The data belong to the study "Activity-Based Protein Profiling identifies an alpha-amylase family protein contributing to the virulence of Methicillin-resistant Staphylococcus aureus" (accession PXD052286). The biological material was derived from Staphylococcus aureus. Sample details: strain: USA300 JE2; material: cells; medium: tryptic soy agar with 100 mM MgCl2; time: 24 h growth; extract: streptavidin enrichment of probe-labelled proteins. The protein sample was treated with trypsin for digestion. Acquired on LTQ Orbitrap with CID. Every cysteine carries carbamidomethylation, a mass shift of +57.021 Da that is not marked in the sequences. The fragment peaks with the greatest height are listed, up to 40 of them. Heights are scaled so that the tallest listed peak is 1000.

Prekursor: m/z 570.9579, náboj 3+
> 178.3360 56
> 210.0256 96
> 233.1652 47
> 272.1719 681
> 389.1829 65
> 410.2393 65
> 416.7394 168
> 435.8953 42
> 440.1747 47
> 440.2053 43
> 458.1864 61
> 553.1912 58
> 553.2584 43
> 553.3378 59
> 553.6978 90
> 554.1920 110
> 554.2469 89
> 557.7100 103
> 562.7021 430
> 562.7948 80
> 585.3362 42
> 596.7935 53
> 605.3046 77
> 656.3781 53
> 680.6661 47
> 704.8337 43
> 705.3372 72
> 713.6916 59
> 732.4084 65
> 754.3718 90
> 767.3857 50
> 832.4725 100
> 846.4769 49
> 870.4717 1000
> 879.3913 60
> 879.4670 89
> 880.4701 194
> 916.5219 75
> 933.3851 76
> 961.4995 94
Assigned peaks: {"832.4725": "y(7)", "416.7394": "y(7)²⁺", "879.3913": "b(10)", "440.2053": "b(10)²⁺", "704.8337": "b(14)²⁺", "754.3718": "b(15)²⁺", "705.3372": "b(14)²⁺ iso1"}
Candidate: HGLGIGGDGDPWFVVGK 60%
Measured neutral mass: 1709.852 Da